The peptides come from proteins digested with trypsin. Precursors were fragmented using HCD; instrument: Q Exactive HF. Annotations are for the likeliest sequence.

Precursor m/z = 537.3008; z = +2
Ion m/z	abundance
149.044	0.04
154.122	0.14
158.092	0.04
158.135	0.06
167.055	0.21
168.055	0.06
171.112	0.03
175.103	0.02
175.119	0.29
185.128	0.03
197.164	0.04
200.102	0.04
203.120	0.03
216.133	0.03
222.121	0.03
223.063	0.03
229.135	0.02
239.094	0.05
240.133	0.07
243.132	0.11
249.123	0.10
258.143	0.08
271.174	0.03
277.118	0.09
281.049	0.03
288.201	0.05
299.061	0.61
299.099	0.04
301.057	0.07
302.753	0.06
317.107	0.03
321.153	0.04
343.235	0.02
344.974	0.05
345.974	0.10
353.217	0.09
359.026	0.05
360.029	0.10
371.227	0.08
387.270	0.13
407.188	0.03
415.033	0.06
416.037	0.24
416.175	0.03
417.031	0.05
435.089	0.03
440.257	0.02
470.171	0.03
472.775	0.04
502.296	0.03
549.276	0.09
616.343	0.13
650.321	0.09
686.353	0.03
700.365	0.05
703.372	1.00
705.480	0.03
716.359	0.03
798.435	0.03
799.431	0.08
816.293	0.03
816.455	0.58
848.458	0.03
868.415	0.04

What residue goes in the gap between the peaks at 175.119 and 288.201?
The gap is 113.082, which matches leucine or isoleucine (L/I), residue mass 113.084.

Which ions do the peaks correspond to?
175.12 y1 | 288.20 y2 | 387.27 y3 | 502.30 y4 | 616.34 y5 | 703.37 y6 | 816.46 y7 | 472.78 y8 2+ | 258.14 b2 | 371.23 b3 | 158.09 y1-NH3 | 271.17 y2-NH3 | 686.35 y6-NH3 | 798.44 y7-H2O | 799.43 y7-NH3 | 240.13 b2-H2O | 353.22 b3-H2O | 343.24 a3 | 299.10 internal SND-H2O | 317.11 internal SND | 416.18 internal SNDV

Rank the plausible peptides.
[+42.0106]-SKISNDVLR
ID confidence: secure
Could also be: none

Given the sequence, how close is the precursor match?
Calc. m/z 537.3011, error -0.6 ppm.